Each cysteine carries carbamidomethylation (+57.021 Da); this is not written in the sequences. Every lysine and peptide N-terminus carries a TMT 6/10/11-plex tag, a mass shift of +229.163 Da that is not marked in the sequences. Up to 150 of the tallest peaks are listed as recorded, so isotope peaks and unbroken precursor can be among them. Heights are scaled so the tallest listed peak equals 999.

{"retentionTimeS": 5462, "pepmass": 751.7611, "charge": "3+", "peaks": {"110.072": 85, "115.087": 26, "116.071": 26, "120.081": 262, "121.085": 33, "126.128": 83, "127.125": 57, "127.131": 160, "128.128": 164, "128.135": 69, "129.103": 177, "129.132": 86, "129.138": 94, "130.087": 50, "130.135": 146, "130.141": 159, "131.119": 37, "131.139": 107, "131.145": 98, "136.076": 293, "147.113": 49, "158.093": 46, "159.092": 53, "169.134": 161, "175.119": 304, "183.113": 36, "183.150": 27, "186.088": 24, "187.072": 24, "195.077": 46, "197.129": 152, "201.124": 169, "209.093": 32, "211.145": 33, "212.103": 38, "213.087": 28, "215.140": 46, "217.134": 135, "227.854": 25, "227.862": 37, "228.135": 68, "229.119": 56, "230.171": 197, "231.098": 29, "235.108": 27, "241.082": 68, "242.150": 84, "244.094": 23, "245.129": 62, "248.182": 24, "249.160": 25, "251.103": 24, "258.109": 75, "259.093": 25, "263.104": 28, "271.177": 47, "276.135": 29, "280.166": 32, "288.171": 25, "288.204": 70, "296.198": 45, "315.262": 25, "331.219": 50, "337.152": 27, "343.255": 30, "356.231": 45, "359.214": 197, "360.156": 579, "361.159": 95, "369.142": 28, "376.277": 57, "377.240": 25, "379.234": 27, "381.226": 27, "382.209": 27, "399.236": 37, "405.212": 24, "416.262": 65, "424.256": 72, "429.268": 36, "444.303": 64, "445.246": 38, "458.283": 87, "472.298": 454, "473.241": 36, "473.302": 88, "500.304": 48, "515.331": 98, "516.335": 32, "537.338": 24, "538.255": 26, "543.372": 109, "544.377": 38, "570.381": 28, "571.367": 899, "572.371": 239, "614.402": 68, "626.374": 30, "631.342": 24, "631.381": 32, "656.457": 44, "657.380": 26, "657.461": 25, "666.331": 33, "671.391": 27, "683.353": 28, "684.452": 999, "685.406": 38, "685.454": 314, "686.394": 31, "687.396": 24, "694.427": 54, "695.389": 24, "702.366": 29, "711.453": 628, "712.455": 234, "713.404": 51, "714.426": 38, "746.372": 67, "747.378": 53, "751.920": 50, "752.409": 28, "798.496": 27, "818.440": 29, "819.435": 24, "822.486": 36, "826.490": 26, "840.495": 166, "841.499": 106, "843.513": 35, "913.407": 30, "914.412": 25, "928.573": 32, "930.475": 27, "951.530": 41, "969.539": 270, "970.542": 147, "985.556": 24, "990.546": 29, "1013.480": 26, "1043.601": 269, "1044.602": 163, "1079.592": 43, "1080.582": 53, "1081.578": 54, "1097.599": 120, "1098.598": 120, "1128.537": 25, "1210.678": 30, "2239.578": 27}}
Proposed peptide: ELVLPFDLQEEPVVQLR, probability 0.99
Molecular formula: C101[13C]4H170N23[15N]O30
Calculated mass: 2252.2619 Da
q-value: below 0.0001
Matched peaks: 175.119 -> y1 | 288.204 -> y2 | 416.262 -> y3 | 515.331 -> y4 | 614.402 -> y5 | 711.453 -> y6 | 356.231 -> y6²⁺ | 840.495 -> y7 | 969.539 -> y8 | 1097.599 -> y9 | 1210.678 -> y10 | 359.214 -> b1 | 472.298 -> b2 | 571.367 -> b3 | 684.452 -> b4 | 928.573 -> b6 | 1043.601 -> b7 | 158.093 -> y1-NH3 | 271.177 -> y2-NH3 | 399.236 -> y3-NH3 | 694.427 -> y6-NH3 | 822.486 -> y7-H2O | 951.530 -> y8-H2O | 1079.592 -> y9-H2O | 331.219 -> a1 | 444.303 -> a2 | 543.372 -> a3 | 656.457 -> a4 | 169.134 -> int(PV-CO) | 183.150 -> int(LP-CO) | 197.129 -> int(PV) | 201.124 -> int(DL-CO) | 211.145 -> int(LP) | 217.134 -> int(PF-CO) | 228.135 -> int(VQ) | 229.119 -> int(DL) | 231.098 -> int(EE-CO) | 235.108 -> int(FD-CO) | 241.082 -> int(EE-H2O) | 242.150 -> int(LQ) | 245.129 -> int(PF) | 258.109 -> int(QE) | 259.093 -> int(EE) | 263.104 -> int(FD) | 296.198 -> int(PVV) | 360.156 -> int(PFD) | 424.256 -> int(PVVQ) | 473.241 -> int(LPFD) | 537.338 -> int(PVVQL) | 120.081 -> immonium F | 230.171 -> whole tag | 126.128 -> reporter | 127.125 -> reporter | 127.131 -> reporter | 128.128 -> reporter | 128.135 -> reporter | 129.132 -> reporter | 129.138 -> reporter | 130.135 -> reporter | 130.141 -> reporter | 131.139 -> reporter | 131.145 -> reporter | 121.085 -> immonium F M+1 | 361.159 -> int(PFD) M+1 | 473.302 -> b2 M+1 | 516.335 -> y4 M+1 | 544.377 -> a3 M+1 | 572.371 -> b3 M+1 | 657.461 -> a4 M+1 | 685.454 -> b4 M+1 | 712.455 -> y6 M+1 | 841.499 -> y7 M+1 | 970.542 -> y8 M+1 | 1044.602 -> b7 M+1 | 1098.598 -> y9 M+1

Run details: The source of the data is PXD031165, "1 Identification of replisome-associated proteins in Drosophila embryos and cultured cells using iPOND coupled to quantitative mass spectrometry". The material is from Drosophila melanogaster. Cleaved with trypsin. Fragmentation by HCD.